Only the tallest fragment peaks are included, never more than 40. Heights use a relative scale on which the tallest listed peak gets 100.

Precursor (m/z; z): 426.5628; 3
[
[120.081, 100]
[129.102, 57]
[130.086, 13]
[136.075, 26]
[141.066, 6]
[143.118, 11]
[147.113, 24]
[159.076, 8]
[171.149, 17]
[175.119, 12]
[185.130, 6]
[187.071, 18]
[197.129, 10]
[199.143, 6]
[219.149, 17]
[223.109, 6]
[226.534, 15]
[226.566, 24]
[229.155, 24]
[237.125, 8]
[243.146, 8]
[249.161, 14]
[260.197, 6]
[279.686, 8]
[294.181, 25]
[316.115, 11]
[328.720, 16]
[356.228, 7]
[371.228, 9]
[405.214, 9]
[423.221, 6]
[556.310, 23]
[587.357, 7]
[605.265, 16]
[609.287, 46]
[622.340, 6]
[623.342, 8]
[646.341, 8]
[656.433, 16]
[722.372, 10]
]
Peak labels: 147.113 = y1; 294.181 = y2; 423.221 = y3; 609.287 = y5; 722.372 = y6; 243.146 = b2; 356.228 = b3; 556.310 = b5; 129.102 = y1-H2O; 130.086 = y1-NH3; 405.214 = y3-H2O; 159.076 = internal GE-CO; 185.130 = internal IA; 187.071 = internal GE; 316.115 = internal GEE; 120.081 = Imm-F
Best hit: NKIAELGEEFK, 0.99
PTMs: none
Molecular formula: C57H92N14O19
Intensity explained: 56%
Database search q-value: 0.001
Taxon: Fervidobacterium pennivorans
Neutral mass: 1276.667 Da
Stretches of unproven order: N1-K2, A4-E5, G7-E8

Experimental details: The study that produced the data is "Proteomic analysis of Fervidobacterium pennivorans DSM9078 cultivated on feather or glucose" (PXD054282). Species of origin: Fervidobacterium pennivorans DSM 9078. Sample conditions: strain: DSM 9078; genome: CP003260. Digestion: trypsin. Spectra were acquired on Orbitrap Exploris 480.